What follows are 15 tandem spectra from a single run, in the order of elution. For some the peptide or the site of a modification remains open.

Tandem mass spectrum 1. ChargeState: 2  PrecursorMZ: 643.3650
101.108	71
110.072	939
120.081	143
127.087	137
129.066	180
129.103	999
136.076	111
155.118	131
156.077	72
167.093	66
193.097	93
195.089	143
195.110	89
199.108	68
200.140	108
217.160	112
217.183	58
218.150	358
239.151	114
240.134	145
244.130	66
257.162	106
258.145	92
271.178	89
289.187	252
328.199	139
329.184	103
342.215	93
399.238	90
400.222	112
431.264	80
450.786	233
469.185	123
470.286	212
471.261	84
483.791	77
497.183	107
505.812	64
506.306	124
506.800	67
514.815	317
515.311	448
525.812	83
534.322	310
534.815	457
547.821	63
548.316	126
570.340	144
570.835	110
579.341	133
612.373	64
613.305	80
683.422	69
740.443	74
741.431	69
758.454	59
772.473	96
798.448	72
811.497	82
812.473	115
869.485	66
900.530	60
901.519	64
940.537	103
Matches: no confident match

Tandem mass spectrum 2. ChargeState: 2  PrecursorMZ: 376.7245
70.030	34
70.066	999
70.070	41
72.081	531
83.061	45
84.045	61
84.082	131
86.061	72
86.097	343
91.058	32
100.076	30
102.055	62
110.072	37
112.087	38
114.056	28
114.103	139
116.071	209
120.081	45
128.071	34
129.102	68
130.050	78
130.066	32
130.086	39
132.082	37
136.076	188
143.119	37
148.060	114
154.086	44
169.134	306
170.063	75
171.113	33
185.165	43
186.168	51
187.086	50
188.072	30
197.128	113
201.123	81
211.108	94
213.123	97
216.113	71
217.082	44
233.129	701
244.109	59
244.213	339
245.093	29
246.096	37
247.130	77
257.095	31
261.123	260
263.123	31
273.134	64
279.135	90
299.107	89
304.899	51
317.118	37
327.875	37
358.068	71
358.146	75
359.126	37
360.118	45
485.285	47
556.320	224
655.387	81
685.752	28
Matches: no reliable match

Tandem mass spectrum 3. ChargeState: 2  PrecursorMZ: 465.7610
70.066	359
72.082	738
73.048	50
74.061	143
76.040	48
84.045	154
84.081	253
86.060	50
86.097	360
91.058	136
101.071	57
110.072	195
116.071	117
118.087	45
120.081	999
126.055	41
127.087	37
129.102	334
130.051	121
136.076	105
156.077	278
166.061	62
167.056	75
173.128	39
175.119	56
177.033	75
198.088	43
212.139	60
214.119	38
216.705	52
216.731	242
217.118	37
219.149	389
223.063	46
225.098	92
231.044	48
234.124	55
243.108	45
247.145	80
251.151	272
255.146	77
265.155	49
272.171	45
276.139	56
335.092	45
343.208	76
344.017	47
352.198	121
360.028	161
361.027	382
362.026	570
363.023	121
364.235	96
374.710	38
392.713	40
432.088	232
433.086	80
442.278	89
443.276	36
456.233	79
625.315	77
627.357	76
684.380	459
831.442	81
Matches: {"VFGGQVAPR": "98%"}
Formula: C42H67N13O11
Peak identities: 175.119 (y1+) | 272.171 (y2+) | 343.208 (y3+) | 442.278 (y4+) | 627.357 (y6+) | 684.380 (y7+) | 831.442 (y8+) | 247.145 (b2+) | 255.146 (y2-NH3+) | 219.149 (a2+) | 243.108 (internal GGQ) | 70.066 (imm P) | 72.082 (imm V) | 84.045 (imm Q-NH3) | 101.071 (imm Q) | 120.081 (imm F)

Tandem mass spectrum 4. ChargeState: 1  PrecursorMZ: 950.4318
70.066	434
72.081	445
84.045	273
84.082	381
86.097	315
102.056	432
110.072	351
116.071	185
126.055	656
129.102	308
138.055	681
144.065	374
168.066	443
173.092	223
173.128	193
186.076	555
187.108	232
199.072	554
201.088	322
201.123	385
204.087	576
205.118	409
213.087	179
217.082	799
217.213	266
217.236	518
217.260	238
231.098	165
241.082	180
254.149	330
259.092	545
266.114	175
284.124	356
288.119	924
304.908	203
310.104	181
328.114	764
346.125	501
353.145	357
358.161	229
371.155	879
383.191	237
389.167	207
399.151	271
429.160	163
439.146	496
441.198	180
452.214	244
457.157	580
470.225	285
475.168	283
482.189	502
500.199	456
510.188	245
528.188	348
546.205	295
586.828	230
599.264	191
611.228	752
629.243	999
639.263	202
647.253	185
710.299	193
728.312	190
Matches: {"EESEATVSV": "95%"}
Formula: C38H63N9O19
Peak identities: 205.118 (y2+) | 259.092 (b2+) | 346.125 (b3+) | 475.168 (b4+) | 546.205 (b5+) | 647.253 (b6+) | 187.108 (y2-H2O+) | 457.157 (b4-H2O+) | 629.243 (b6-H2O+) | 728.312 (b7-H2O+) | 102.056 (a1+) | 231.098 (a2+) | 288.119 (internal SEA) | 389.167 (internal SEAT) | 72.081 (imm V) | 84.045 (imm E-H2O)

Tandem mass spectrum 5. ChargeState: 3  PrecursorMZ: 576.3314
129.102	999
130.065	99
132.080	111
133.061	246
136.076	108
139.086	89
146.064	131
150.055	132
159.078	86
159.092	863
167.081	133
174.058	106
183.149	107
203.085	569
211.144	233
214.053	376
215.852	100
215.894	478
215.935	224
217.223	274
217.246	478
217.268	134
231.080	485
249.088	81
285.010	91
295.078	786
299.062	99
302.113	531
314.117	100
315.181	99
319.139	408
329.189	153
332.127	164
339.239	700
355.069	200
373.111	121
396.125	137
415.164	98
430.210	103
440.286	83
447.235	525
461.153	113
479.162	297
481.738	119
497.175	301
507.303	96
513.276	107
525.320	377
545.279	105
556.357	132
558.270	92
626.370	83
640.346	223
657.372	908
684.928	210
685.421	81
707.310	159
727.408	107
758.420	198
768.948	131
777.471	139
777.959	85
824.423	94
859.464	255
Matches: no peptide assigned

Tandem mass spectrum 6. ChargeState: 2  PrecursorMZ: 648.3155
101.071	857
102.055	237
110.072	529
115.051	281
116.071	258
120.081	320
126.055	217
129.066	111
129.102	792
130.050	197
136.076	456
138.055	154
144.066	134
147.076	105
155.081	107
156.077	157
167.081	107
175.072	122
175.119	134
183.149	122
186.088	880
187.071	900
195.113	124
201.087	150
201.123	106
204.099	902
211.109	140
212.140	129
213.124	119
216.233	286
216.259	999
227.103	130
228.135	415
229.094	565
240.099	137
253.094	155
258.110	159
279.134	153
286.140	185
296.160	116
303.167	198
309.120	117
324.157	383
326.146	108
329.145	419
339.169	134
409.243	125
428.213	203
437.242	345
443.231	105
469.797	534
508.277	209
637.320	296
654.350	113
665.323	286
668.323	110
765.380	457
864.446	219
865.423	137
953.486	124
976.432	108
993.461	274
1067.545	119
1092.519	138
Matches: {"GGNPPEIAEQVQG": "95%"}
Formula: C54H86N16O21
Peak identities: 204.099 (y2+) | 303.167 (y3+) | 1067.545 (y10+) | 115.051 (b2+) | 229.094 (b3+) | 326.146 (b4+) | 665.323 (b7+) | 993.461 (b10+) | 1092.519 (b11+) | 186.088 (y2-H2O+) | 187.071 (y2-NH3+) | 286.140 (y3-NH3+) | 309.120 (b4-NH3+) | 976.432 (b10-NH3+) | 324.157 (internal PPE) | 329.145 (internal AEQ) | 428.213 (internal AEQV) | 437.242 (internal PPEI) | 508.277 (internal PPEIA) | 637.320 (internal PPEIAE) | 668.323 (internal PEIAEQ) | 101.071 (imm Q) | 102.055 (imm E)

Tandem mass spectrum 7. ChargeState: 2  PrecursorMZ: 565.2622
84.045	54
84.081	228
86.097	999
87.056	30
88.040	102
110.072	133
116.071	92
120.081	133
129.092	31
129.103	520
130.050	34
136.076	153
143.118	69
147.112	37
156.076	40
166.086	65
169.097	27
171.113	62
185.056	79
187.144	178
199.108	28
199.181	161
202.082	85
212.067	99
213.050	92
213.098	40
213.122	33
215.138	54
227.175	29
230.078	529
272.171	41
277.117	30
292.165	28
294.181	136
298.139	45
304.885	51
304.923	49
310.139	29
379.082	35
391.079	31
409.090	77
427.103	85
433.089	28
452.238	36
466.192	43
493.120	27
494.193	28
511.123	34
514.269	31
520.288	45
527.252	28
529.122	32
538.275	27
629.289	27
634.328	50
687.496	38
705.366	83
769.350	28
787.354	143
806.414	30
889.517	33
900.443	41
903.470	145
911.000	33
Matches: {"DNIGTDGYKF": "95%"}
Formula: C50H72N12O18
Peak identities: 166.086 (y1+) | 294.181 (y2+) | 514.269 (y4+) | 629.289 (y5+) | 787.354 (y7+) | 900.443 (y8+) | 230.078 (b2+) | 769.350 (y7-H2O+) | 212.067 (b2-H2O+) | 213.050 (b2-NH3+) | 88.040 (a1+) | 202.082 (a2+) | 143.118 (internal IG-CO) | 171.113 (internal IG) | 292.165 (internal YK) | 84.081 (imm K-NH3) | 86.097 (imm L/I) | 87.056 (imm N) | 120.081 (imm F) | 136.076 (imm Y)

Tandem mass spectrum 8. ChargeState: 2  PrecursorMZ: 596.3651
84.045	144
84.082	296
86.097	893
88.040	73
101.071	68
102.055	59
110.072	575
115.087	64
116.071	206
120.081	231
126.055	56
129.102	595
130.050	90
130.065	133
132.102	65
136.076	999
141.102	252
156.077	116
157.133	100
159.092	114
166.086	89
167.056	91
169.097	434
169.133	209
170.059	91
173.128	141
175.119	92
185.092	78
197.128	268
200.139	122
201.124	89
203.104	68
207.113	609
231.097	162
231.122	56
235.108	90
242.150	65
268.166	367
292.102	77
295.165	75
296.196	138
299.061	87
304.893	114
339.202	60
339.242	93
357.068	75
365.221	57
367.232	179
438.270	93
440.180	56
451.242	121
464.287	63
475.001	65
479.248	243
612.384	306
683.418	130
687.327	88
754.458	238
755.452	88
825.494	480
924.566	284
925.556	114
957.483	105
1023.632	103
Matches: {"APVVAAAPVVAAR": "99%"}
Formula: C54H94N16O14
Peak identities: 175.119 (y1+) | 612.384 (y6+) | 683.418 (y7+) | 754.458 (y8+) | 825.494 (y9+) | 924.566 (y10+) | 1023.632 (y11+) | 169.097 (b2+) | 268.166 (b3+) | 367.232 (b4+) | 438.270 (b5+) | 141.102 (a2+) | 339.242 (a4+) | 242.150 (internal VAA) | 296.196 (internal PVV) | 339.202 (internal AAPV)

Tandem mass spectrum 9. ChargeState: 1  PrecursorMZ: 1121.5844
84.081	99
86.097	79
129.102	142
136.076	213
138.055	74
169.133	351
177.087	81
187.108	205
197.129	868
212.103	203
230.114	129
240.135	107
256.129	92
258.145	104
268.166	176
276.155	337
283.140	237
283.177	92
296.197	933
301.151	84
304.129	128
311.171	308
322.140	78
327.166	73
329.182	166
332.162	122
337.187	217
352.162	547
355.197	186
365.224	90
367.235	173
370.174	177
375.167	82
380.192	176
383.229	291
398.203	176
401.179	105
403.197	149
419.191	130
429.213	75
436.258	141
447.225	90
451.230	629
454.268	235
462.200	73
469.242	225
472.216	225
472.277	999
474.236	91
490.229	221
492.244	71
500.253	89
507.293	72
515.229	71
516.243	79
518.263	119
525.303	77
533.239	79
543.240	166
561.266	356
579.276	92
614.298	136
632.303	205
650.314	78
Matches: {"AASVYSAPVVSA": "98%"}
Formula: C50H80N12O17
Peak identities: 177.087 (y2+) | 276.155 (y3+) | 472.277 (y5+) | 230.114 (b3+) | 329.182 (b4+) | 492.244 (b5+) | 579.276 (b6+) | 650.314 (b7+) | 258.145 (y3-H2O+) | 525.303 (y6-H2O+) | 561.266 (b6-H2O+) | 632.303 (b7-H2O+) | 256.129 (internal SAP) | 268.166 (internal APV) | 296.197 (internal PVV) | 304.129 (internal YSA-H2O) | 322.140 (internal YSA) | 355.197 (internal SAPV) | 367.235 (internal APVV) | 383.229 (internal PVVS) | 419.191 (internal YSAP) | 136.076 (imm Y)

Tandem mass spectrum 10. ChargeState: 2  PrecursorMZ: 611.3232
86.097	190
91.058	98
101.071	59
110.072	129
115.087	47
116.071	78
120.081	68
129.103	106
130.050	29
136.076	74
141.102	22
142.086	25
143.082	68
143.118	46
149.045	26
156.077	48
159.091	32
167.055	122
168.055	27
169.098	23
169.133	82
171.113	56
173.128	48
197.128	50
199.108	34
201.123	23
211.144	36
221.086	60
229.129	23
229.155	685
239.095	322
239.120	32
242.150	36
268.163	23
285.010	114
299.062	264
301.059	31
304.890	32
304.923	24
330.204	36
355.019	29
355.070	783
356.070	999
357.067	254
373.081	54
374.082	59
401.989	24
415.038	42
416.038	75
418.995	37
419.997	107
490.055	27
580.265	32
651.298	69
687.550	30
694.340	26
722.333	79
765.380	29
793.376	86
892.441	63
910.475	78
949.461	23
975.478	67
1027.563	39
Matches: {"AAAGWGHAAVTPI": "90%"}
Formula: C56H84N16O15
Peak identities: 229.155 (y2+) | 330.204 (y3+) | 143.082 (b2+) | 651.298 (b7+) | 722.333 (b8+) | 793.376 (b9+) | 892.441 (b10+) | 211.144 (y2-H2O+) | 975.478 (b11-H2O+) | 115.087 (a2+) | 694.340 (a8+) | 765.380 (a9+) | 242.150 (internal AAV) | 86.097 (imm L/I) | 110.072 (imm H) | 159.091 (imm W)

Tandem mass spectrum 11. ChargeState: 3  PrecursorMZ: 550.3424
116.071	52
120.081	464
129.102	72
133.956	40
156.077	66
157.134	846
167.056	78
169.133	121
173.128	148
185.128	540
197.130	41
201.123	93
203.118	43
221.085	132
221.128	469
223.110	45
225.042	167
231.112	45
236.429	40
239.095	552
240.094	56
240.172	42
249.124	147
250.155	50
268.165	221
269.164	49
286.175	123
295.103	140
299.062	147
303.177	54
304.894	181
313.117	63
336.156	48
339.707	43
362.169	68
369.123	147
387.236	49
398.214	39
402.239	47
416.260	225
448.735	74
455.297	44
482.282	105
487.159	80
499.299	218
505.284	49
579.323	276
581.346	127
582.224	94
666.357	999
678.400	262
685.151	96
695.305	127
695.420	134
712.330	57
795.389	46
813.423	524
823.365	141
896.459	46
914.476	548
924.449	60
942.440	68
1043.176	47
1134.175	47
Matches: {"TVTVVKGVGIPVPVQR": "35%"}
Peak identities: 303.177 (y2+) | 499.299 (y4+) | 250.155 (y4++) | 695.420 (y6+) | 201.123 (b2+) | 581.346 (y5-NH3+) | 173.128 (a2+)

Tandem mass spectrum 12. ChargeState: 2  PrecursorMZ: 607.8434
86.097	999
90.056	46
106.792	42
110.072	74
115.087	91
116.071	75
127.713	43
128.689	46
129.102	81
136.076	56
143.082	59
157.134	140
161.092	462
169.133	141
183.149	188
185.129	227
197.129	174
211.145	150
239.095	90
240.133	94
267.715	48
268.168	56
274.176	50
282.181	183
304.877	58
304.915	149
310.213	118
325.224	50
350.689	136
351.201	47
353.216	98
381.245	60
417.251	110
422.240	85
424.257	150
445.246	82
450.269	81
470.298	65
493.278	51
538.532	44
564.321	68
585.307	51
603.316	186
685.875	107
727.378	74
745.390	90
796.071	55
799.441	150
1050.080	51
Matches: {"AAPLAYSAPVLAA": "99%"}
Formula: C57H91N13O16
Peak identities: 90.056 (y1+) | 161.092 (y2+) | 274.176 (y3+) | 470.298 (y5+) | 143.082 (b2+) | 240.133 (b3+) | 353.216 (b4+) | 424.257 (b5+) | 745.390 (b8+) | 727.378 (b8-H2O+) | 115.087 (a2+) | 325.224 (a4+) | 157.134 (internal LA-CO) | 169.133 (internal PV-CO) | 183.149 (internal PL-CO) | 185.129 (internal LA) | 197.129 (internal PV) | 211.145 (internal PL) | 268.168 (internal APV) | 282.181 (internal APL) | 310.213 (internal PVL) | 445.246 (internal PLAY) | 603.316 (internal PLAYSA) | 86.097 (imm L/I) | 136.076 (imm Y)

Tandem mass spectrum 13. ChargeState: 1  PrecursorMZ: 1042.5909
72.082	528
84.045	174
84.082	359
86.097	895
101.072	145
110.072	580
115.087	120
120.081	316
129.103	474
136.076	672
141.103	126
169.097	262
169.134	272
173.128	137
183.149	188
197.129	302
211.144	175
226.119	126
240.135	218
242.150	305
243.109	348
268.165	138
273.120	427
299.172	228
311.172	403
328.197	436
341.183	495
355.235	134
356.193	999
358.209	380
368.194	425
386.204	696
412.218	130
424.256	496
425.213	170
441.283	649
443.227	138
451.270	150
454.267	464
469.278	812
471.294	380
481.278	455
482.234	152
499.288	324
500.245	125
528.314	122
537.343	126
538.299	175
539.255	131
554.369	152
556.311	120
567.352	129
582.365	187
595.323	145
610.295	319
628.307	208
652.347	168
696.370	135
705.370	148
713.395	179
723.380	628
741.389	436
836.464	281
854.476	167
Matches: {"GSGALLGGGALLG": "95%"}
Formula: C45H79N13O15
Peak identities: 273.120 (b4+) | 386.204 (b5+) | 499.288 (b6+) | 556.311 (b7+) | 741.389 (b10+) | 854.476 (b11+) | 355.235 (y4-H2O+) | 481.278 (b6-H2O+) | 538.299 (b7-H2O+) | 595.323 (b8-H2O+) | 652.347 (b9-H2O+) | 723.380 (b10-H2O+) | 836.464 (b11-H2O+) | 358.209 (a5+) | 471.294 (a6+) | 528.314 (a7+) | 713.395 (a10+) | 242.150 (internal GAL) | 243.109 (internal GGGA) | 299.172 (internal GGAL) | 86.097 (imm L/I)

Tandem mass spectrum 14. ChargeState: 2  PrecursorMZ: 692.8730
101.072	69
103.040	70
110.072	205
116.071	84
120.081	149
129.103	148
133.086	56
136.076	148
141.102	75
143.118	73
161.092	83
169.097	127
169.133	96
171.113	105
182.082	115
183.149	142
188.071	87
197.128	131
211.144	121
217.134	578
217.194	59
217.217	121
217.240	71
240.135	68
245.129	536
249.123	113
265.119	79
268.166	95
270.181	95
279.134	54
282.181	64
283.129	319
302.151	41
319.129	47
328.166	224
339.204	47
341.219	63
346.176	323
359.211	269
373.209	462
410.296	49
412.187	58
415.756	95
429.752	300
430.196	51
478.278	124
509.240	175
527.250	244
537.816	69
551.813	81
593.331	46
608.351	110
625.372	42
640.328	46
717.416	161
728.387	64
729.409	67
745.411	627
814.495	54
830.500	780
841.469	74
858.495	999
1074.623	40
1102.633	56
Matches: {"[-17.0265]-QLRLNHLPFTY": "98%"}
Formula: C66H97N17O16
Peak identities: 182.082 (y1+) | 283.129 (y2+) | 430.196 (y3+) | 527.250 (y4+) | 608.351 (b5+) | 745.411 (b6+) | 373.209 (b6++) | 858.495 (b7+) | 429.752 (b7++) | 478.278 (b8++) | 551.813 (b9++) | 265.119 (y2-H2O+) | 412.187 (y3-H2O+) | 509.240 (y4-H2O+) | 728.387 (b6-NH3+) | 841.469 (b7-NH3+) | 593.331 (b10-H2O++) | 197.128 (a2+) | 717.416 (a6+) | 830.500 (a7+) | 183.149 (internal LP-CO) | 211.144 (internal LP) | 217.134 (internal PF-CO) | 245.129 (internal PF) | 249.123 (internal FT) | 328.166 (internal PFT-H2O) | 346.176 (internal PFT) | 101.072 (imm Q) | 110.072 (imm H) | 120.081 (imm F) | 136.076 (imm Y)

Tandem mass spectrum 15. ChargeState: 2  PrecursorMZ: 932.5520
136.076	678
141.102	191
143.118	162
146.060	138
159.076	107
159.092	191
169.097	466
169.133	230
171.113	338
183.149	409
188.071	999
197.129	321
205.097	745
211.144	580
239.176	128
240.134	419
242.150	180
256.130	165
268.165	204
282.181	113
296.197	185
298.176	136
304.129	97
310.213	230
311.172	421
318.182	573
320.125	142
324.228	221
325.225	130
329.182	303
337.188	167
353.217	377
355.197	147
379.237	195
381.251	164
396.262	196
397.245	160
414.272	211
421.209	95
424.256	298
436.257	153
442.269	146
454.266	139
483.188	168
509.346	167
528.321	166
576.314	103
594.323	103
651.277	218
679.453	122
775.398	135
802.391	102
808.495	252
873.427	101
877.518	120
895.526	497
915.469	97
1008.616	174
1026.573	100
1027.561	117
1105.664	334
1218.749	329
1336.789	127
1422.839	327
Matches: {"GLASLPLGLKGLESPLLW": "90%"}
Formula: C89H146N20O23
Peak identities: 205.097 (y1+) | 318.182 (y2+) | 528.321 (y4+) | 1422.839 (y13+) | 171.113 (b2+) | 242.150 (b3+) | 329.182 (b4+) | 442.269 (b5+) | 1336.789 (b14+) | 895.526 (y17-NH3++) | 311.172 (b4-H2O+) | 424.256 (b5-H2O+) | 143.118 (a2+) | 414.272 (a5+) | 268.165 (internal PLG) | 298.176 (internal SLP) | 324.228 (internal LPL) | 381.251 (internal LPLG) | 509.346 (internal PLGLK) | 159.092 (imm W)

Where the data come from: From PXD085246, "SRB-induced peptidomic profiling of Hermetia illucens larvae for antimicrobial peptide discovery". The sample was obtained from Hermetia illucens. The study looks for antimicrobial peptides that black soldier fly larvae make when challenged with the sulfate-reducing bacterium Desulfovibrio vulgaris. Fifth-instar larvae injected with D. vulgaris were compared with untreated control larvae by peptidomics, and upregulated peptides were screened as antimicrobial candidates. Sample conditions: material: whole larvae; time: fifth-instar larvae, 24 h after challenge; treatment: untreated control; extract: 8 M urea lysate, ultrafiltration filtrate (peptides). The analysis was done without digesting the sample with a protease. Spectra from Q Exactive HF-X, fragmentation method HCD.